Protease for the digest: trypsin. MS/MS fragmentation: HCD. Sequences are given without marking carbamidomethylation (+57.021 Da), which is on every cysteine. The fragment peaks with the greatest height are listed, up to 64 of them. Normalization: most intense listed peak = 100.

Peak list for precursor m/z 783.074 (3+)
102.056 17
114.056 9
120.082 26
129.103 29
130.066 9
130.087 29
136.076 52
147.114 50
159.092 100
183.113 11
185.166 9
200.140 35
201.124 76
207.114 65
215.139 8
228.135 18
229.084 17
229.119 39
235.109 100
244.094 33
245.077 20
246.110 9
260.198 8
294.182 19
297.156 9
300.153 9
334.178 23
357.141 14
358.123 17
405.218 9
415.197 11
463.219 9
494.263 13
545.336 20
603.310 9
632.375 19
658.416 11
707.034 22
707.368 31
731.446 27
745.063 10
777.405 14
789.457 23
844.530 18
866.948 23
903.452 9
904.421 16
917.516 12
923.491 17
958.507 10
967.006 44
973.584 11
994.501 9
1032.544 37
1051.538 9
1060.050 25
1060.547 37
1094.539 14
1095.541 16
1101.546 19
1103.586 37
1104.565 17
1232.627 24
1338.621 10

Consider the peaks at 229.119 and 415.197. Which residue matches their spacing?
The observed gap, 186.078, agrees with the residue mass of tryptophan (W), 186.079.

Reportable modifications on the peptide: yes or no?
Modifications to report: none.

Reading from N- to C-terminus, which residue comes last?
K = lysine.

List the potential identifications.
DLWSLGRENSSEELVSRLEK
P(correct): 0.99

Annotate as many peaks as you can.
147.114 y1; 545.336 y4; 632.375 y5; 731.446 y6; 844.530 y7; 866.948 y15++; 923.491 y16++; 967.006 y17++; 1060.050 y18++; 707.034 y18+++; 229.119 b2; 415.197 b3; 129.103 y1-H2O; 130.087 y1-NH3; 1051.538 y18-NH3++; 201.124 a2; 777.405 precursor-NH3+++; 102.056 imm. E; 159.092 imm. W; 707.368 y18+++ isotope; 1060.547 y18++ isotope